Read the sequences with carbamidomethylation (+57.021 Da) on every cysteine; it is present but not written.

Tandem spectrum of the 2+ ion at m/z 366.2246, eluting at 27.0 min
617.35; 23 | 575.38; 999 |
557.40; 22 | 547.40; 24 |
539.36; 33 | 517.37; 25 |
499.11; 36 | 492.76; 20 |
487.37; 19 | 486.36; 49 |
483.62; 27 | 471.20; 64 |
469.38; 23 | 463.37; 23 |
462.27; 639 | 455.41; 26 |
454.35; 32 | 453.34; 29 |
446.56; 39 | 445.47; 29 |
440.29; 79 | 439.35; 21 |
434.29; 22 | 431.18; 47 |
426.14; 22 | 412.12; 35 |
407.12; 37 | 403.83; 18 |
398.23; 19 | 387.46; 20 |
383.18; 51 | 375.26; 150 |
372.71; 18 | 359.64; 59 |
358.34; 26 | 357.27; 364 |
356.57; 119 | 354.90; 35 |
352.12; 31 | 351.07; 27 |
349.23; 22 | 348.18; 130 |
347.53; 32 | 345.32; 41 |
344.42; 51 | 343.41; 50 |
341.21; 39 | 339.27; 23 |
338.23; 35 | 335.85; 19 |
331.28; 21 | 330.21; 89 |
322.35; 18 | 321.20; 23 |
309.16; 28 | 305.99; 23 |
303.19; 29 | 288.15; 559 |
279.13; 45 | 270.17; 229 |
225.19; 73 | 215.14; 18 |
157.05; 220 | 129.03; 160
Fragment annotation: 288.15 = y2 +IR | 375.26 = y3 +S | 462.27 = y4 +S | 575.38 = y5 +I | 157.05 = b2 +GV | 270.17 = b3 +I | 539.36 = b6-18 | 129.03 = a2 | 463.37 = y4 13C
Possible sequences:
1) GVISSIR | 0.99
PTMs: none; Formula: C31H58N10O10; Theoretical neutral mass: 730.4337 Da; Bond coverage: 4 of 6; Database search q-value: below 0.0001; Source protein: Elongation factor 4 (lepA, A6QHC7); Taxon: Staphylococcus aureus; Residues whose order the peaks leave open: G1-V2, I6-R7

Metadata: Sampled organism(s): Staphylococcus aureus subsp. aureus str. Newman. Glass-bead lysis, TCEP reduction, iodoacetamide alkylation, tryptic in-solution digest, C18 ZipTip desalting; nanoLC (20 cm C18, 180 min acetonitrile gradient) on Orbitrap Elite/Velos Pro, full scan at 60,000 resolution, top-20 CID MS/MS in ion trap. Conditions of this sample: strain: Newman; material: cells; medium: chemically defined medium without methionine; treatment: methionine addition after methionine deprivation; dose: 10 mM methionine; time: 240 min after methionine addition; method: Orbitrap Elite, label-free. The proteins underwent trypsin digestion. Fragment ions were generated by CID. MS2 resolution: low (0.5 m/z tolerance).